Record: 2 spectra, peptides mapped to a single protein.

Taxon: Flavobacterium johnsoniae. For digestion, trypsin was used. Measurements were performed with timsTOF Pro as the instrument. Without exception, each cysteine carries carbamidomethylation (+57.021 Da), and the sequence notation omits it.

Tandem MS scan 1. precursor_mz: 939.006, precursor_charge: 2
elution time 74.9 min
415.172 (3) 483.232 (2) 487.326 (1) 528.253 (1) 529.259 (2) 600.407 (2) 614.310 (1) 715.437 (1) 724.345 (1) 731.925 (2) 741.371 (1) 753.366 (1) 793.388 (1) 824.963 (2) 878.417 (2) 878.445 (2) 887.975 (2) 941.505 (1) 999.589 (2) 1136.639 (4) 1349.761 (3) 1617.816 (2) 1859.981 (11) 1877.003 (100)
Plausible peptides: {"NNWLNVHGLNDINLLK": "almost certain, 99%"}
Peaks accounted for: 415.17 b3 | 487.33 y4 | 528.25 b4 | 600.41 y5 | 715.44 y6 | 724.35 b6-NH3 | 731.93 y13^2+ | 741.37 b6 | 824.96 y14^2+ | 878.42 b7 | 999.59 y9 | 1136.64 y10 | 1349.76 y12 | 1617.82 b14 | 1877.00 p

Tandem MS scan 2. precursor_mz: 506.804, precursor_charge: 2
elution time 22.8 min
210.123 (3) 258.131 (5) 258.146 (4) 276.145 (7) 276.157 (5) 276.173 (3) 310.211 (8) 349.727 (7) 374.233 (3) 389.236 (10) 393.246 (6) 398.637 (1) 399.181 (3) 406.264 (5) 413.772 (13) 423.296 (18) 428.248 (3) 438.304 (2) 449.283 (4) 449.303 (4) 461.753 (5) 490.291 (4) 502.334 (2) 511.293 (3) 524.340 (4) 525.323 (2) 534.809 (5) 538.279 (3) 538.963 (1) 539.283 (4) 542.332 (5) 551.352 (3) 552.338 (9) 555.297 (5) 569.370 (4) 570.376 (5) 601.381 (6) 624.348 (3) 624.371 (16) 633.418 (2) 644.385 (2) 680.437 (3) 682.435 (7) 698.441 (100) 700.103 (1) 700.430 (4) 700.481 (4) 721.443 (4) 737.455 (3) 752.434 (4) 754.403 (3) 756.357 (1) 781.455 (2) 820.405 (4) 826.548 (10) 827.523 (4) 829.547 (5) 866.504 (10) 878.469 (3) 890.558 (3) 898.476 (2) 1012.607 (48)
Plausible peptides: {"DAKPVILEK": "almost certain, 99%"}
Peaks accounted for: 258.15 y2-H2O | 276.16 y2 | 310.21 internal-PVI | 349.73 y6^2+ | 389.24 y3 | 413.77 y7^2+ | 423.30 internal-PVIL | 438.30 internal-KPVI | 511.29 b5 | 552.34 internal-PVILE | 601.38 y5 | 624.37 b6 | 680.44 y6-H2O | 698.44 y6 | 737.46 b7 | 826.55 y7 | 866.50 b8 | 1012.61 p

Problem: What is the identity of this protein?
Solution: Magnesium transport protein CorA (corA, A0A1M5M5I4).

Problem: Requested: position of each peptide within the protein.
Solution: NNWLNVHGLNDINLLK (60-75), DAKPVILEK (203-211).

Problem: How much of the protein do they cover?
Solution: Residue count: 25 covered of 357 total (7%).